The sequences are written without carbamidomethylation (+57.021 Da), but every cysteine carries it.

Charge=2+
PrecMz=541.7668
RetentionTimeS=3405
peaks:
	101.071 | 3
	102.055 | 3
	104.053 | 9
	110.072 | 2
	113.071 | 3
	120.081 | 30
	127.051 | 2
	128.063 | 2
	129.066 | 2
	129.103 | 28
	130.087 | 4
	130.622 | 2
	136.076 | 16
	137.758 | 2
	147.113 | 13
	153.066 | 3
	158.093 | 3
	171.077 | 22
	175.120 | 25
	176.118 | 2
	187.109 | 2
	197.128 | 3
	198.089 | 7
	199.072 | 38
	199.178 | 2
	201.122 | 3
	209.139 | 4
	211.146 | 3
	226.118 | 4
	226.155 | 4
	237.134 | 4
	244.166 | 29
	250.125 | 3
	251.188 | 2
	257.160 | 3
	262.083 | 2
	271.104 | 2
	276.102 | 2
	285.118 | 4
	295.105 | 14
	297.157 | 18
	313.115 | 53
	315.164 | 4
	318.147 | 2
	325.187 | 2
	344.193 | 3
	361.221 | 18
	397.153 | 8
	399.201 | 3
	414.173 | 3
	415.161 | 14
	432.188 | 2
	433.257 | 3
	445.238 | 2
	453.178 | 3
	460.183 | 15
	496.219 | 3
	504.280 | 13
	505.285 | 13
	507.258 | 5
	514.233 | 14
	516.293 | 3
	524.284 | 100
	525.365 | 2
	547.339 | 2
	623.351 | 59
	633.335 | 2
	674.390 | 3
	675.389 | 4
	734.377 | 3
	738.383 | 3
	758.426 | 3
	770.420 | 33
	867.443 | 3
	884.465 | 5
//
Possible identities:
* [Delta:H(2)C(2)]-DGNFVYSVR, 90%
Modified residues: an acetaldehyde adduct on the N-terminus
Intensity explained: 61%
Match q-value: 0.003
Protein: Oxidoreductase, NAD/FAD binding subunit (CD630_01760, Q18CR6)
Residues: 117-125
Organism: Clostridioides difficile
Precursor neutral mass: 1081.519 Da
Residues the ladder does not order: D1-G2, S7-V8
Peak assignments: 524.284: y4, 623.351: y5, 313.115: b3, 199.072: b2, 770.420: y6, 120.081: F immonium, 175.120: y1, 171.077: a2, 361.221: y3, 136.076: Y immonium, 460.183: b4, 295.105: b3-H2O, 507.258: y4-NH3, 884.465: y7, 285.118: a3, 344.193: y3-NH3, 257.160: y2-NH3, 867.443: y7-NH3, 158.093: y1-NH3, 432.188: a4, 187.109: internal SV

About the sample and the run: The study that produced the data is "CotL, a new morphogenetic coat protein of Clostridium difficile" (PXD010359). The analysed material came from Clostridioides difficile 630. enzyme=trypsin. Measured on Q Exactive HF (HCD).